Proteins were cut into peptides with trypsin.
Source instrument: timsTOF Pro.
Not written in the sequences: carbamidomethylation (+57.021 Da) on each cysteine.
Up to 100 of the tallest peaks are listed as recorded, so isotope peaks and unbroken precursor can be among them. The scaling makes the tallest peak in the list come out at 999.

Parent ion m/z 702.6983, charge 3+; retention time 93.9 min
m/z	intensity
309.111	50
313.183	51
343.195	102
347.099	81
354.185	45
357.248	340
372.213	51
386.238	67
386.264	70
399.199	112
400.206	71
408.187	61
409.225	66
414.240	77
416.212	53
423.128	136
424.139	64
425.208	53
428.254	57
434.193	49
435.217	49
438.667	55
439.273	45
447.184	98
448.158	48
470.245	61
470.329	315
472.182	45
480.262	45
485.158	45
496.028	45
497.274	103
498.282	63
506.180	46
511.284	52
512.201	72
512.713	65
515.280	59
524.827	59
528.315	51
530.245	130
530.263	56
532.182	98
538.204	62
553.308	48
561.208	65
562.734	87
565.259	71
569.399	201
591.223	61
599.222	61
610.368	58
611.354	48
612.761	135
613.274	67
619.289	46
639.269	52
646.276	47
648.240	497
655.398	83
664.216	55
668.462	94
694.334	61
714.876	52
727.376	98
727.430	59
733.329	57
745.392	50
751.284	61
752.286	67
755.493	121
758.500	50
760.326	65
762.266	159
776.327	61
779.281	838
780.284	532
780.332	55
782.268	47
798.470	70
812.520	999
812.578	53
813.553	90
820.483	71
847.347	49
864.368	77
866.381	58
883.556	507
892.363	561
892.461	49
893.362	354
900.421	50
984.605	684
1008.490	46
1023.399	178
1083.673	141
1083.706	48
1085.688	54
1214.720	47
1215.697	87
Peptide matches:
1. FCDAPGMIMVTAGSVVLPLK, near certain, 99%
Mods: only the fixed ones
Calculated monoisotopic mass: 2105.0723 Da
Mass error: +0.4 ppm
Intensity explained: 60%
Backbone bonds with an ion: 14 of 19
Neutral mass: 2105.073 Da
Interpreted peaks: y3 at 357.25 | y4 at 470.33 | y5 at 569.40 | y6 at 668.46 | y7 at 755.49 | y8 at 812.52 | y9 at 883.56 | y10 at 984.61 | y11 at 1083.67 | y12 at 1214.72 | b3 at 423.13 | b5 at 591.22 | b6 at 648.24 | b7 at 779.28 | b8 at 892.36 | b9 at 1023.40 | y13-H2O++ at 655.40 | a7 at 751.28 | a8 at 864.37 | internal GSVV at 343.20 | internal CDA at 347.10 | internal PGMIM at 530.25 | b7 13C at 780.28 | b8 13C at 893.36